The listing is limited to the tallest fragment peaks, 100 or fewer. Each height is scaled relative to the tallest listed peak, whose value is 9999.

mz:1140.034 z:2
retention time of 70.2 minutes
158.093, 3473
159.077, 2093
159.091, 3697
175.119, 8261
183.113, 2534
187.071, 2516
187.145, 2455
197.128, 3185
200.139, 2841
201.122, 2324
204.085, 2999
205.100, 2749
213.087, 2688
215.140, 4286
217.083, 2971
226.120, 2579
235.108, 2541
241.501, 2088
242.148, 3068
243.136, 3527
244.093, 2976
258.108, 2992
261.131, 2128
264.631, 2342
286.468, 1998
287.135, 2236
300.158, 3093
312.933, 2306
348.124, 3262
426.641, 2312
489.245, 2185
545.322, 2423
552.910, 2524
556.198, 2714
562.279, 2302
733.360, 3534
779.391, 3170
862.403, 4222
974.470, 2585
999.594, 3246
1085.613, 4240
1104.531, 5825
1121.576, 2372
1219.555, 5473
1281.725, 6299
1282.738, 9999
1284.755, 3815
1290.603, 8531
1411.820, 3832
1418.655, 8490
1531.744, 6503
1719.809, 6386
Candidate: LEGEMSTLQADLEEMLNEAR
Estimated probability: 80%
Close rivals: LEGEM[Oxidation]ATLQADLEEMLNEAR, probability 20%
Precursor neutral mass: 2278.053 Da
Peaks accounted for for the first candidate:
mz,ion
175.12,y1
489.25,y4
733.36,y6
862.40,y7
1104.53,y9
1219.56,y10
1290.60,y11
1418.66,y12
1531.74,y13
1719.81,y15
243.14,b2
300.16,b3
158.09,y1-NH3
215.14,a2
348.12,int(EMS)

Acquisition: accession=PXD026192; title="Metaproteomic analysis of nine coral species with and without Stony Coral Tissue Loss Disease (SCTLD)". Recorded for this sample: organism: Pseudodiploria strigosa; material: coral nubbin (tissue with skeleton). The peptides result from digestion with trypsin. Mass spectrometer: Orbitrap Fusion Lumos.